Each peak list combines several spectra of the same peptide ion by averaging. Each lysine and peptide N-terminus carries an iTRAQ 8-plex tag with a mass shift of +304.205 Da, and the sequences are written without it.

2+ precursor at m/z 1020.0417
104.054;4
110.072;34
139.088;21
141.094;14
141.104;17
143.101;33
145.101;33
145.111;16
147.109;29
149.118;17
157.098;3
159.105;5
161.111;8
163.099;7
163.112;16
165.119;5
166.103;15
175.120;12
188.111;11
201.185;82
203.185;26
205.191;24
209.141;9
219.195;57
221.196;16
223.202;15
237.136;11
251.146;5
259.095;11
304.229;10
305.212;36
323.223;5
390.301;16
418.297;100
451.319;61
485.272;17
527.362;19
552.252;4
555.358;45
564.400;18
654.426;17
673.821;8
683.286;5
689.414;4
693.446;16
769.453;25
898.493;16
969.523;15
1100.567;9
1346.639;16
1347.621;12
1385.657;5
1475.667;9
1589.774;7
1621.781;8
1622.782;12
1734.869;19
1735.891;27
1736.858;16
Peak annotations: imm. M = 104.054; imm. H = 110.072; internal HV-28 = 209.141; internal HV = 237.136; intact tag = 305.212; a1 = 390.301; b1 = 418.297; y1 = 451.319; b6^2+ = 485.272; a2 = 527.362; b2 = 555.358; y2 = 564.400; b3 = 654.426; b9^2+ = 673.821; y3 = 693.446; b4 = 769.453; b5 = 898.493; b6 = 969.523; b7 = 1100.567; b9 = 1346.639; b9 13C = 1347.621; y9 = 1385.657; b10 = 1475.667; y11 = 1621.781; y11 13C = 1622.782
Rank 1: LHVDEAMMDEIK [99%]
Monoisotopic mass: 2038.0689 Da
Intensity explained: 48%
Cleavages seen: 10 of 11

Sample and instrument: The sample analysed here came from Escherichia coli. Fragmentation = HCD.